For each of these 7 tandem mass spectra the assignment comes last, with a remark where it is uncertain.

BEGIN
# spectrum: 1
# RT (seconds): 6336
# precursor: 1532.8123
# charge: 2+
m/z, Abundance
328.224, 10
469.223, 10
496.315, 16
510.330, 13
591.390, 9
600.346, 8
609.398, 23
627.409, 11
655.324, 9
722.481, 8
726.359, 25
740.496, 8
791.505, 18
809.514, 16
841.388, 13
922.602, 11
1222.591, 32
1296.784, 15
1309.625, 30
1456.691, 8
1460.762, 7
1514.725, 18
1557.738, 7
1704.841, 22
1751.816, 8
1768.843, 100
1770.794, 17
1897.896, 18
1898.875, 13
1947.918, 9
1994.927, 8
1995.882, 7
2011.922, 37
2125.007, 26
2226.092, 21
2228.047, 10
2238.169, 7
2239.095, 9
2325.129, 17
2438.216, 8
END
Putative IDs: unassigned
Neutral mass: 3063.610 Da

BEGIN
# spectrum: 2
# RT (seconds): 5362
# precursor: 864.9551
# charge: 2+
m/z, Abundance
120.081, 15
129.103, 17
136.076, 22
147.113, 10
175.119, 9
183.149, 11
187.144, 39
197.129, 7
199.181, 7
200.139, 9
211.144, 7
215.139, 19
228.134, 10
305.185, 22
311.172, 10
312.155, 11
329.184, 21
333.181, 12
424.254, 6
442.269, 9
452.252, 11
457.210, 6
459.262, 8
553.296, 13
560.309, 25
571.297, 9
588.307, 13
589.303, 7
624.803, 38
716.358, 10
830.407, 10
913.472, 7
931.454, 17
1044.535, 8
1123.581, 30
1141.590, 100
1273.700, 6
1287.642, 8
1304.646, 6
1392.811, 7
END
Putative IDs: no reliable match
Neutral mass: 1727.896 Da

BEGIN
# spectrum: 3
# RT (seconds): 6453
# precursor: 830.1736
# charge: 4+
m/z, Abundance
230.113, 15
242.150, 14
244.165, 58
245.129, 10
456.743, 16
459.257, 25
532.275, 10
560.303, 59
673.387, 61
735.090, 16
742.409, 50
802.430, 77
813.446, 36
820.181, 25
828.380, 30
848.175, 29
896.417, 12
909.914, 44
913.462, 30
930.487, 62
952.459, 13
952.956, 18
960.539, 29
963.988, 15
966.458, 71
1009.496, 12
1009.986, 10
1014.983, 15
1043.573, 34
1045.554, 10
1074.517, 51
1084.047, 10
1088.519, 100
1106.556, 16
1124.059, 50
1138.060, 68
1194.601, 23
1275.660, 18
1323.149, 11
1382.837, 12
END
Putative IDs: {"SAASYALGSISVGNLPEYLPFVLQEITSQPK with a calcium ion in place of two protons (+37.947 Da); the site is not settled": 0.40, "something else": 0.60}
Neutral mass: 3316.665 Da
Fragment matches: 230.113 (b3), 242.150 (int ALG), 244.165 (y2), 456.743 (y8-H2O^2+), 459.257 (y4), 560.303 (y5), 673.387 (y6), 802.430 (y7), 913.462 (y8-NH3), 930.487 (y8), 1043.573 (y9), 1106.556 (precursor^3+)

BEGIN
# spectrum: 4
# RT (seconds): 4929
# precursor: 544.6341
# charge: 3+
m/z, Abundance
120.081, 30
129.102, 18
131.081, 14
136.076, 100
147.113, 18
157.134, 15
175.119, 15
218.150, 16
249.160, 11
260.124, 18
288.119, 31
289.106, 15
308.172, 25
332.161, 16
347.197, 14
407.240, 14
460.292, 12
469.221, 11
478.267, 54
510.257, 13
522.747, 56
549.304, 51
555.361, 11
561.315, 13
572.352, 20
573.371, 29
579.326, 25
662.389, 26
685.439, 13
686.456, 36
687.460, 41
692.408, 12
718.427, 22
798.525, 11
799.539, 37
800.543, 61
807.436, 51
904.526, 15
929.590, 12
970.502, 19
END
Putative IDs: {"(+57.02)-LHVTALDYLAPYAK": 0.70, "something else": 0.30}
Neutral mass: 1630.880 Da
Fragment matches: 129.102 (y1-H2O), 136.076 (imm Y), 147.113 (y1), 218.150 (y2), 308.172 (b2), 332.161 (int APY), 407.240 (b3), 478.267 (y4), 549.304 (y5), 561.315 (b5-H2O), 579.326 (b5), 662.389 (y6), 692.408 (b6), 807.436 (b7), 970.502 (b8)

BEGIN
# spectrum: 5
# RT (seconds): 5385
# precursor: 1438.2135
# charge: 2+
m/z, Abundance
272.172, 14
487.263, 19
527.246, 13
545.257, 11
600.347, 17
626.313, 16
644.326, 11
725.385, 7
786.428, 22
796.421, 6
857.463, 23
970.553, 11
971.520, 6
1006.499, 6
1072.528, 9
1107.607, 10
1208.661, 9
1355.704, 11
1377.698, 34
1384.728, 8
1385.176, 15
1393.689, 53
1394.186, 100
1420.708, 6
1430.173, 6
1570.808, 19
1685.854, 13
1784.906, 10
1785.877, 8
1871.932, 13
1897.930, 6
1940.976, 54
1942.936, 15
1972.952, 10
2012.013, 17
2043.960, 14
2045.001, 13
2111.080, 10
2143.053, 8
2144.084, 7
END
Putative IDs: none found
Neutral mass: 2874.412 Da

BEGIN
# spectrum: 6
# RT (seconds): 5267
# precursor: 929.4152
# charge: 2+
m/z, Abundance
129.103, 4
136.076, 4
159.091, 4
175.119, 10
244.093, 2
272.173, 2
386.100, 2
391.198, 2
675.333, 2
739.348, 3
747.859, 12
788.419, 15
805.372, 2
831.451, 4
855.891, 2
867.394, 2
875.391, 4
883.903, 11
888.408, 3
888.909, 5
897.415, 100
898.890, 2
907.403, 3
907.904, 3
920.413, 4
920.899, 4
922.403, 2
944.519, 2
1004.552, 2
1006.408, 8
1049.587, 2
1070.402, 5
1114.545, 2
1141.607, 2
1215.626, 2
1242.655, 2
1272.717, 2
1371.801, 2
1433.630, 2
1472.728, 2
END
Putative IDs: {"M(+15.99)TDQEAIQDLWQWR + a sodium ion in place of a proton (+21.982 Da) (site open)": 0.90}
Neutral mass: 1856.816 Da
Fragment matches: 159.091 (imm W), 175.119 (y1), 386.100 (b3), 675.333 (y4), 788.419 (y5), 805.372 (y12^2+), 855.891 (y13^2+), 897.415 (precursor-CH4SO^2+), 920.413 (precursor-H2O^2+), 920.899 (precursor-NH3^2+), 1006.408 (b9-CH4SO), 1070.402 (b9), 1215.626 (y9), 1433.630 (b12-CH4SO), 1472.728 (y11)

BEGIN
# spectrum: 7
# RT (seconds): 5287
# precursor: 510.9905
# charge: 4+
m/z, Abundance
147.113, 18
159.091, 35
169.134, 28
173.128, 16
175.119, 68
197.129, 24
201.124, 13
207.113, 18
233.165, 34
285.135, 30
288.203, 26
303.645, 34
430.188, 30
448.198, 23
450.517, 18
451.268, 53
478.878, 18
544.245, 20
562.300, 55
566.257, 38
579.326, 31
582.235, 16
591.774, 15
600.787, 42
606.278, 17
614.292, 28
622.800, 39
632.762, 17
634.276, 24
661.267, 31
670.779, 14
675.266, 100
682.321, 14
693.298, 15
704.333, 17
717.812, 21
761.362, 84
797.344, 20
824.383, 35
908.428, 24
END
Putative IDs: {"HFYWYLTNEGIQYLR + a potassium ion in place of a proton (+37.956 Da) (site open)": 0.90}
Neutral mass: 2039.933 Da
Fragment matches: 159.091 (imm W), 175.119 (y1), 285.135 (b2), 288.203 (y2), 430.188 (b3-H2O), 448.198 (b3), 451.268 (y3), 562.300 (y4-NH3), 566.257 (y9^2+), 579.326 (y4), 614.292 (y10-NH3^2+), 622.800 (y10^2+), 634.276 (b4), 675.266 (b10^2+), 704.333 (y11^2+), 797.344 (b5)

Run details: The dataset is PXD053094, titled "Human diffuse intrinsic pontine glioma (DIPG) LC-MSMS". Sample from Homo sapiens. Conditions of this sample: material: anti-Flag immunoprecipitate from whole-cell lysate; extract: Flag affinity pull-down, SDS-PAGE gel bands. Protease used: trypsin. Mass spectrometer Q Exactive HF, fragmentation HCD.